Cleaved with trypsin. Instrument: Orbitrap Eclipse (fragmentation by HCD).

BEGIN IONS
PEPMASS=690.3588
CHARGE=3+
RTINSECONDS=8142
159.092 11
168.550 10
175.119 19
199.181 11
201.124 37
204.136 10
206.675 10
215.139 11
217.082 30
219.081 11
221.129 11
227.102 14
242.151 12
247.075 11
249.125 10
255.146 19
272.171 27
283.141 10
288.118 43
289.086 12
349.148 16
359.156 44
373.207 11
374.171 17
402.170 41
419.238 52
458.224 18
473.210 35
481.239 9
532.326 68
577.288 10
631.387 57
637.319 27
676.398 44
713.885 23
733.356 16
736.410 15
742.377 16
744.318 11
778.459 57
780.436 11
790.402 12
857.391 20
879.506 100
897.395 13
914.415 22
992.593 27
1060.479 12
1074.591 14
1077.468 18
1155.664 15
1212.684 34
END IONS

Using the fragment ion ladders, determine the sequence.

The neutral mass is 2068.055 Da for the 3+ precursor at m/z 690.3588.

y ions read from the C-terminal end; the starting point is water plus a proton (19.018):
y1 175.119: +156.101 = R
y2 272.171: +97.052 = P
y3 419.238: +147.067 = F
y4 532.326: +113.088 = L/I
y5 631.387: +99.061 = V
y6 778.459: +147.072 = F
y7 879.506: +101.047 = T
y8 992.593: +113.087 = L/I
y9 1155.664: +163.071 = Y
y10 1212.684: +57.020 = G
From the final y ion to the full peptide (MH+): 856.38 = a gap (residues unknown)

Here is the b series, read from the N-terminus and starting from a proton (1.007):
b2 217.082: +216.075 = a gap (could be D + T, or E + S, in either order)
b3 288.118: +71.036 = A
b4 359.156: +71.038 = A
b5 458.224: +99.068 = V
b(n) 744.318: +286.094 = a gap (residues unknown)
b(n) 857.391: +113.073 = L/I
b(n) 914.415: +57.024 = G
b(n) 1077.468: +163.053 = Y

These singly charged ions give only part of the sequence: <216.075>AAV<286.094>LGYLTFVLFPR. Each L may be isoleucine.

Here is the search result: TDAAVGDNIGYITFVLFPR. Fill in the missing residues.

216.075 Da is TD, whose residues add up to 216.075.
286.094 Da is GDN, whose residues add up to 286.091.
Total: 2068.063 Da calculated, 2068.055 Da from the precursor.

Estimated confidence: almost certain
Fragment ions: {"y1": 175.119, "int(IT)": 215.139, "b2": 217.082, "int(TF-28)": 221.129, "int(AAV)": 242.151, "int(TF)": 249.125, "y2-17": 255.146, "y2": 272.171, "b3": 288.118, "b4": 359.156, "y3": 419.238, "b5": 458.224, "y4": 532.326, "y5": 631.387, "b8": 744.318, "y6": 778.459, "b9": 857.391, "y7": 879.506, "b10-17": 897.395, "b10": 914.415, "y8": 992.593, "b11-17": 1060.479, "b11": 1077.468, "y9": 1155.664, "y10": 1212.684}